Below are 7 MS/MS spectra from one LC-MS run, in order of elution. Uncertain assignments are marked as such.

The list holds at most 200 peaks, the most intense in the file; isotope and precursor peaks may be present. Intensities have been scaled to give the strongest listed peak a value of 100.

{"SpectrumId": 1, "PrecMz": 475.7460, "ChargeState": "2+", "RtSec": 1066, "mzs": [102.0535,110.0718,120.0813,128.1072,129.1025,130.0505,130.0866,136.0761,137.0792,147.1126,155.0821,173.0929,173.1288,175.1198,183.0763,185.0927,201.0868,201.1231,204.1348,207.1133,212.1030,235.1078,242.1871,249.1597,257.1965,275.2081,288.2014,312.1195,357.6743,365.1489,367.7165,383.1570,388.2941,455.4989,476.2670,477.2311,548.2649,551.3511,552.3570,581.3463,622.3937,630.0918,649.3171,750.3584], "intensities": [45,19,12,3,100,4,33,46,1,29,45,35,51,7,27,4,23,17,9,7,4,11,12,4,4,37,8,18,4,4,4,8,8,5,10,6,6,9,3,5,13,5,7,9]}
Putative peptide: SLTTATGDGK
ID confidence: likely, 80%
Runners-up: none of these [long shot, 20%]
Explained peaks: 129.1025 is y1-H2O+; 130.0866 is y1-NH3+; 147.1126 is y1+; 173.1288 is a2+; 201.1231 is b2+; 204.1348 is y2+; 548.2649 is y6+; 649.3171 is y7+; 750.3584 is y8+

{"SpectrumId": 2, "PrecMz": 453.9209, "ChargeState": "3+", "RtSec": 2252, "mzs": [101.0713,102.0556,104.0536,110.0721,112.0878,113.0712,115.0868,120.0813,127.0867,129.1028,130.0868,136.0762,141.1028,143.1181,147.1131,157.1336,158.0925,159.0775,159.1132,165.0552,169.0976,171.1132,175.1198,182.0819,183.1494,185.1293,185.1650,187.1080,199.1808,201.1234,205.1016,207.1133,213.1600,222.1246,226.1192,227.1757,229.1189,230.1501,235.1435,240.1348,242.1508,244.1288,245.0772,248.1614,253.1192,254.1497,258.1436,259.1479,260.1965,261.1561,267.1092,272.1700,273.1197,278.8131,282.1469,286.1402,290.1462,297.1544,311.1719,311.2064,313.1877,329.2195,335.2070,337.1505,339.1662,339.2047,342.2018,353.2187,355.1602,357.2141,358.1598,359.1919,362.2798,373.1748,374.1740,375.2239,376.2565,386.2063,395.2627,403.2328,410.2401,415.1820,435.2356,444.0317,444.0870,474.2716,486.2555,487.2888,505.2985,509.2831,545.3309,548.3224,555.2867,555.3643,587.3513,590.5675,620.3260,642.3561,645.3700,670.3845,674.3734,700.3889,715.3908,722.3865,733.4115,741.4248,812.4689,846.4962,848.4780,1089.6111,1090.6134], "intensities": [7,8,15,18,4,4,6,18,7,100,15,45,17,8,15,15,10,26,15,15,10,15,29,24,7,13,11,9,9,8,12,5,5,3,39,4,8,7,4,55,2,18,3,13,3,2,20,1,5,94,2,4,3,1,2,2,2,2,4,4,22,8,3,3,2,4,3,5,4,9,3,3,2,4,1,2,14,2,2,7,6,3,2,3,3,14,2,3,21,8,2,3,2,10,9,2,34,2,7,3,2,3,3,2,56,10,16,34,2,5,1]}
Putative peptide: KQLSNAMLALDR
ID confidence: very likely, 90%
Runners-up: n/a
PTMs: none
Calculated mass: 1358.7340 Da
Protein match: Uncharacterized protein (HMPREF9195_01049, A0AA87TF90)
Location: 55-66
Explained peaks: 101.0713 is imm. Q; 104.0536 is imm. M; 112.0878 is imm. R-NH3; 120.0813 is b2-H2O++; 158.0925 is y1-NH3+; 175.1198 is y1+; 240.1348 is b2-NH3+; 273.1197 is y2-NH3+; 290.1462 is y2+; 353.2187 is b3-NH3+; 386.2063 is y3-NH3+; 403.2328 is y3+; 435.2356 is b8-NH3++; 474.2716 is y4+; 587.3513 is y5+; 642.3561 is b6+; 700.3889 is y6-H2O+
Apparently also in the isolation window: SAIGSVILDEKTK, charge 3, m/z 454.26; its peaks: 147.1131 is y1+; 159.0775 is b2+; 248.1614 is y2+; 376.2565 is y3+; 505.2985 is y4+; 620.3260 is y5+; 733.4115 is y6+; 846.4962 is y7+; 1089.6111 is y10+

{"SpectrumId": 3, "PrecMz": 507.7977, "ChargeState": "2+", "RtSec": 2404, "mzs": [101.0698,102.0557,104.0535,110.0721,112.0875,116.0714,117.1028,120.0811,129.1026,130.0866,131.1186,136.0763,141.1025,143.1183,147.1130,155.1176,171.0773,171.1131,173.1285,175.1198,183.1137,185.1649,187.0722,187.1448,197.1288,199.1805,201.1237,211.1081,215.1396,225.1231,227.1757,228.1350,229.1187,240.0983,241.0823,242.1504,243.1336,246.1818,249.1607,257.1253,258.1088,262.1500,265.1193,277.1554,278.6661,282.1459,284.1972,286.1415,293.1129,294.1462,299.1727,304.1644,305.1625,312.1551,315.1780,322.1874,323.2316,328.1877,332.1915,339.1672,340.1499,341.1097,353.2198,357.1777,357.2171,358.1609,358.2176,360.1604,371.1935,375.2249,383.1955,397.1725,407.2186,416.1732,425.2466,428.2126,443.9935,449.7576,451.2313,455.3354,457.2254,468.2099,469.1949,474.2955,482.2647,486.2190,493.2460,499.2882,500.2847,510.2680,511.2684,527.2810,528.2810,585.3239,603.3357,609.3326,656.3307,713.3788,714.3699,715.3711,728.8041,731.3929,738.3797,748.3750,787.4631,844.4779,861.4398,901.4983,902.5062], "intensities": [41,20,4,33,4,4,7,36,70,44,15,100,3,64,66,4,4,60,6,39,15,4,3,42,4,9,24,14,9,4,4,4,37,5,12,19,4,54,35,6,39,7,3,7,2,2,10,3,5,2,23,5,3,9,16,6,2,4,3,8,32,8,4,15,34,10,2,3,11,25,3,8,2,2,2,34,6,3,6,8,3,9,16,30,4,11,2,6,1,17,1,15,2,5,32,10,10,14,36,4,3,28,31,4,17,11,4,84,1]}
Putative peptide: IGGAYHRIK
ID confidence: toss-up, 40%
Runners-up: none of these [toss-up, 60%]
Explained peaks: 110.0721 is imm. H; 112.0875 is imm. R-NH3; 129.1026 is y1-H2O+; 130.0866 is y1-NH3+; 136.0763 is imm. Y; 143.1183 is a2+; 147.1130 is y1+; 171.1131 is b2+; 228.1350 is b3+; 299.1727 is b4+; 499.2882 is prec-NH3++; 738.3797 is b7-NH3+; 787.4631 is y6+; 844.4779 is y7+; 901.4983 is y8+; 902.5062 is y8+ isotope

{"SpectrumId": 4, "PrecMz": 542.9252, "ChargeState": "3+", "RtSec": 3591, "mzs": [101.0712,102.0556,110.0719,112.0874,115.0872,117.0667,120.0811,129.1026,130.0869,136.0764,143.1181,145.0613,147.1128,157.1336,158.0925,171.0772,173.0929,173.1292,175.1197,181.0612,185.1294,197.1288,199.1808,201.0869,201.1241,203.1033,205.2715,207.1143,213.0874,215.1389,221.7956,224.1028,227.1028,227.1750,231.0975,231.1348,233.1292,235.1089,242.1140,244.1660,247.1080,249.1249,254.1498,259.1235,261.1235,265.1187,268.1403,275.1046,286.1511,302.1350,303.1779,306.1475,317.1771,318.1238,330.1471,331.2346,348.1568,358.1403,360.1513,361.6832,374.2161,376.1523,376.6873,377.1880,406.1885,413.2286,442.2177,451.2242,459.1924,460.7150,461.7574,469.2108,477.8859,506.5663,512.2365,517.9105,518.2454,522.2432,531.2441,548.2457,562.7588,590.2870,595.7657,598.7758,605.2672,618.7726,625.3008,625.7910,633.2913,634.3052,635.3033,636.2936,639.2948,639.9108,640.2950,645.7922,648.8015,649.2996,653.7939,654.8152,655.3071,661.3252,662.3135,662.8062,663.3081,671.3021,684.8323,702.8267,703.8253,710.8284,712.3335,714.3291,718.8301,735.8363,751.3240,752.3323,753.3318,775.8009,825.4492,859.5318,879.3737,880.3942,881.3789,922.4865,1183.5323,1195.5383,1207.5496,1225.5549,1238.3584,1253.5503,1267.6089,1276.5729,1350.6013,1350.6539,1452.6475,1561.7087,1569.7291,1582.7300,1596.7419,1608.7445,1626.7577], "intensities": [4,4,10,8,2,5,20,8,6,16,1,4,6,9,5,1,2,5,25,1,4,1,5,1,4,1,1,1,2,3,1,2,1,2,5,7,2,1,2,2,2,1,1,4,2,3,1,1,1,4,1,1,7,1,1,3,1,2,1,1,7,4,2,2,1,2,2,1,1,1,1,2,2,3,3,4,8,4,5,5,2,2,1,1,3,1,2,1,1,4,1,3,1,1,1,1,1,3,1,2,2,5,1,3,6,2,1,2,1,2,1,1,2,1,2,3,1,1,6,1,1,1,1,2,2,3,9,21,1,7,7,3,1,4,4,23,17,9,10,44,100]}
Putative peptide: unknown

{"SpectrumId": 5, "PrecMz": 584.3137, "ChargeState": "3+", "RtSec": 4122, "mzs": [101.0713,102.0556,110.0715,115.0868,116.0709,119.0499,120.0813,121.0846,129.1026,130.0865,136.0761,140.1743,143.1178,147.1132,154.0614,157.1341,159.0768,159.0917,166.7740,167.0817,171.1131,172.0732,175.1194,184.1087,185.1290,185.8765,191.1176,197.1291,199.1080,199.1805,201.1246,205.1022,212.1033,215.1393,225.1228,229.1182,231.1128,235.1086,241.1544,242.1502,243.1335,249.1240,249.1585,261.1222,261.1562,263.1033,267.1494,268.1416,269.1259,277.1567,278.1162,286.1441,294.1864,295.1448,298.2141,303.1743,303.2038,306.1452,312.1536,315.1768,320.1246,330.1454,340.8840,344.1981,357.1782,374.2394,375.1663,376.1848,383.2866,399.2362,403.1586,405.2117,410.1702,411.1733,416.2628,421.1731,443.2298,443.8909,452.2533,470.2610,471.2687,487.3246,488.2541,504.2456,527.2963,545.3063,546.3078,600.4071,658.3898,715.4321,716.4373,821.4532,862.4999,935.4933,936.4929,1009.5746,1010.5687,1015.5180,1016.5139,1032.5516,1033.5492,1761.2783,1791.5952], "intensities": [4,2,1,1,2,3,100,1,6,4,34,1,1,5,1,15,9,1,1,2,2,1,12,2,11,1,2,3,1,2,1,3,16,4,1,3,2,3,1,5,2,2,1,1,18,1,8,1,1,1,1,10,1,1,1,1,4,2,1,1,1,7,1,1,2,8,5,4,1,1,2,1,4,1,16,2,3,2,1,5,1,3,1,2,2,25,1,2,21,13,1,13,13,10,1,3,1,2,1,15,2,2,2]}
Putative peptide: LALGDFTPNYLELQR selected as M+1
ID confidence: very likely, 90%
Runners-up: n/a
PTMs: none
Calculated mass: 1748.9097 Da
Explained peaks: 101.0713 is imm. Q; 102.0556 is imm. E; 120.0813 is imm. F; 121.0846 is imm. F isotope; 136.0761 is imm. Y; 143.1178 is int LG-CO; 157.1341 is a2+; 171.1131 is int LG; 175.1194 is y1+; 184.1087 is int PN-CO; 185.1290 is b2+; 199.1080 is int TP; 212.1033 is int PN; 215.1393 is int LE-CO; 225.1228 is int LE-H2O; 231.1128 is int FT-H2O; 235.1086 is int DF-CO; 242.1502 is int LQ; 243.1335 is int LE; 249.1240 is int FT; 249.1585 is int YL-CO; 263.1033 is int DF; 277.1567 is int YL; 278.1162 is int NY; 298.2141 is b3+; 320.1246 is int GDF; 357.1782 is int ALGD; 375.1663 is int PNY; 399.2362 is y3-NH3+; 416.2628 is y3+; 421.1731 is int GDFT; 452.2533 is b5-H2O+; 470.2610 is b5+; 471.2687 is b5+ isotope; 488.2541 is int PNYL; 527.2963 is y4-H2O+; 545.3063 is y4+; 546.3078 is y4+ isotope; 658.3898 is y5+; 821.4532 is y6+; 935.4933 is y7+; 936.4929 is y7+ isotope; 1015.5180 is y8-NH3+; 1016.5139 is y8-NH3+ isotope; 1032.5516 is y8+; 1033.5492 is y8+ isotope
Apparently also in the isolation window: SAFFDIIAGVK, charge 2, m/z 584.33; its peaks: 147.1132 is y1+; 159.0768 is b2+; 303.2038 is y3+; 306.1452 is b3+; 374.2394 is y4+; 487.3246 is y5+; 600.4071 is y6+; 715.4321 is y7+; 862.4999 is y8+; 1009.5746 is y9+

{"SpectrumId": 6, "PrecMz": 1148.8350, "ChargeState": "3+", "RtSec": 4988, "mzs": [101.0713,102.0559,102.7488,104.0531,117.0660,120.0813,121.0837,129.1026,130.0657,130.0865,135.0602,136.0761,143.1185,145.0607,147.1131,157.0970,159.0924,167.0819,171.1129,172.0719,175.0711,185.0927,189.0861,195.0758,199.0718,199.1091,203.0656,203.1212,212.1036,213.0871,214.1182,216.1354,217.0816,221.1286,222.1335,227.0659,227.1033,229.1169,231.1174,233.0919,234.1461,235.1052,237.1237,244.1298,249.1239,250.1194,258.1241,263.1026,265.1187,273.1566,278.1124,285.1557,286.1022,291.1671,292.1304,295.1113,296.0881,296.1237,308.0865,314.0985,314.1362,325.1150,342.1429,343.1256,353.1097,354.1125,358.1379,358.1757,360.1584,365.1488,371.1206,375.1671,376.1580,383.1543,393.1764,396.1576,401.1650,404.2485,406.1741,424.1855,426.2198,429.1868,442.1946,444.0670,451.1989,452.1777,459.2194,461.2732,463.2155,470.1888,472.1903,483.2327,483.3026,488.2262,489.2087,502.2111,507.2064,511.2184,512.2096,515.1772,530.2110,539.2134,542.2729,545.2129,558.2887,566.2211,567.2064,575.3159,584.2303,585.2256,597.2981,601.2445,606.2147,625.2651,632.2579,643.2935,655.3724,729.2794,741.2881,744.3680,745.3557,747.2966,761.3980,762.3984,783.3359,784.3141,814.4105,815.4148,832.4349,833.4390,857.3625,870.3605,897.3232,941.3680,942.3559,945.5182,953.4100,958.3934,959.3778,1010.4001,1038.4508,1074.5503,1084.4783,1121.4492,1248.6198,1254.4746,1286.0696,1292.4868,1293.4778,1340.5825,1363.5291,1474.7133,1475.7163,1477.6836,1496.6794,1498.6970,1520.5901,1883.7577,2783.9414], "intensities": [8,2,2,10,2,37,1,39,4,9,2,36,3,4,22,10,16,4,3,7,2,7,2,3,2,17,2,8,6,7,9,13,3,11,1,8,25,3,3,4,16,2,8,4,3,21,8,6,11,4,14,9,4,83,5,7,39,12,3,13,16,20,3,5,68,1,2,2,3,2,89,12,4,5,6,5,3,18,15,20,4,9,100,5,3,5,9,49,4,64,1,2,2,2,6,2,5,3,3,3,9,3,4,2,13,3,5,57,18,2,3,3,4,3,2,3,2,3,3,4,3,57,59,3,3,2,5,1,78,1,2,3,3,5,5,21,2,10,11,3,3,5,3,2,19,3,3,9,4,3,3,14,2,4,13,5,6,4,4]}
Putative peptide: no peptide assigned

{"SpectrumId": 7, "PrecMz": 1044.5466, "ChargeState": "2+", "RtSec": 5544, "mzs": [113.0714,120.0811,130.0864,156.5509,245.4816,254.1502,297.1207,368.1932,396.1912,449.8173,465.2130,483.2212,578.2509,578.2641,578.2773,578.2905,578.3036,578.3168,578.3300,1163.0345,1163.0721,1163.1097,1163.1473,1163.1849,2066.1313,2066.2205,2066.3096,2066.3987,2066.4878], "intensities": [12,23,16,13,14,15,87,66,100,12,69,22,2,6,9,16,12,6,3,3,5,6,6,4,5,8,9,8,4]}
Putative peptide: [Gln->pyro-Glu]-QANVSLLVYGLENINGSWK
ID confidence: toss-up, 60%
Runners-up: none of these [toss-up, 40%]
Explained peaks: 130.0864 is y1-NH3+; 297.1207 is b3+; 368.1932 is a4+; 396.1912 is b4+; 465.2130 is b5-H2O+; 483.2212 is b5+; 578.2905 is b6-H2O+

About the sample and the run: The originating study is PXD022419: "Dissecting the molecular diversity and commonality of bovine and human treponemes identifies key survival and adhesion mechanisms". Protein digestion was performed with trypsin. Analysis was carried out on Q Exactive.